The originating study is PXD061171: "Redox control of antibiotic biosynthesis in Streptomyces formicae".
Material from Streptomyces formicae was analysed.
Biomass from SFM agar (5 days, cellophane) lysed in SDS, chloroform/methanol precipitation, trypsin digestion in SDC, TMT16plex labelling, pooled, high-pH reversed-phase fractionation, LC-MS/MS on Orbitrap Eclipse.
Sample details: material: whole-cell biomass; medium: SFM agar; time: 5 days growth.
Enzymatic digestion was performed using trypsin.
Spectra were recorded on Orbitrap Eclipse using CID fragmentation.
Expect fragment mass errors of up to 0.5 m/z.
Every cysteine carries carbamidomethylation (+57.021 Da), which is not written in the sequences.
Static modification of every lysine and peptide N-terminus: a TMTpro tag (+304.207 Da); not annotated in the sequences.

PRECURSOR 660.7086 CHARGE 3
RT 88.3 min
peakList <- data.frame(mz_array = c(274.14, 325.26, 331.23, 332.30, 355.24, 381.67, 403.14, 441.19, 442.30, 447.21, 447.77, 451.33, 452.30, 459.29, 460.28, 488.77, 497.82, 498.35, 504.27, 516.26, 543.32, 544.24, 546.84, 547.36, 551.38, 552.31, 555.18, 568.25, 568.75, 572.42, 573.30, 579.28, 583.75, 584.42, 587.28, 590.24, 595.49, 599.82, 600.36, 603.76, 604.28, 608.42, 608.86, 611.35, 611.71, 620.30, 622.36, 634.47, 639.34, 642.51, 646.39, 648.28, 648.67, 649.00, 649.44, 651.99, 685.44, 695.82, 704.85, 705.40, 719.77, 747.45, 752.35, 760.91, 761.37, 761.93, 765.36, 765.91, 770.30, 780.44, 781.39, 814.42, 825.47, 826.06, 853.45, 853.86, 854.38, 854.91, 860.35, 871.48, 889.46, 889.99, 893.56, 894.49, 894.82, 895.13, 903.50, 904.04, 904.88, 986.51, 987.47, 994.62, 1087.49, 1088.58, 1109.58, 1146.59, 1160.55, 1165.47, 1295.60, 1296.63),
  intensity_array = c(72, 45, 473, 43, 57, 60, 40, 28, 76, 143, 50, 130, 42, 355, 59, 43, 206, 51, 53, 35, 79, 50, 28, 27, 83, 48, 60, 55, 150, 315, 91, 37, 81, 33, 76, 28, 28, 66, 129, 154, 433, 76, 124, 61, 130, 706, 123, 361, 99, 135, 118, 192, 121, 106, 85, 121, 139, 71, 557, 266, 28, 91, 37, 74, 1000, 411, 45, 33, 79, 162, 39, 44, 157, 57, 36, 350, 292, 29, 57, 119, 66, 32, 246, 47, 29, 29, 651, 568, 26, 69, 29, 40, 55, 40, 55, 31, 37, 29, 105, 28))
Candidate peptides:
- FVATGITDGELLQGVR | 0.99
Mods: only the fixed ones
Chemical formula: C82[13C]7H147N21[15N]2O27
Calculated mass: 1979.1012 Da
Precursor error: +1.4 ppm
Share of listed intensity explained: 46%
Bond coverage: 13 of 15
From protein: Fructose-1,6-bisphosphatase (KY5_5173c, A0A291QEP9)
Cleavage: one end was not made by the enzyme
Residues whose order the peaks leave open: F1-V2, T4-G5
Annotated peaks:
| m/z | ion |
|---|---|
| 761.37 | b12^2 |
| 903.50 | b15^2 |
| 704.85 | b11^2 |
| 331.23 | y3 |
| 459.29 | y4 |
| 853.86 | b14^2 |
| 572.42 | y5 |
| 893.56 | b6 |
| 497.82 | b7^2 |
| 648.28 | b10^2 |
| 780.44 | b5 |
| 825.47 | b13^2 |
| 685.44 | y6 |
| 622.36 | b3 |
| 871.48 | y8 |
| 1295.60 | b10 |
| 639.34 | b10-H2O^2 |
| 573.30 | y5 M+1 |
| 551.38 | b2 |
| 583.75 | b9^2 |
| 442.30 | y4-NH3 |
| 274.14 | y2 |
| 986.51 | y9 |
| 460.28 | y4 M+1 |
| 1109.58 | b8 |
| 814.42 | y7 |
| 994.62 | b7 |
| 781.39 | b5 M+1 |
| 987.47 | y9 M+1 |
| 1296.63 | b10 M+1 |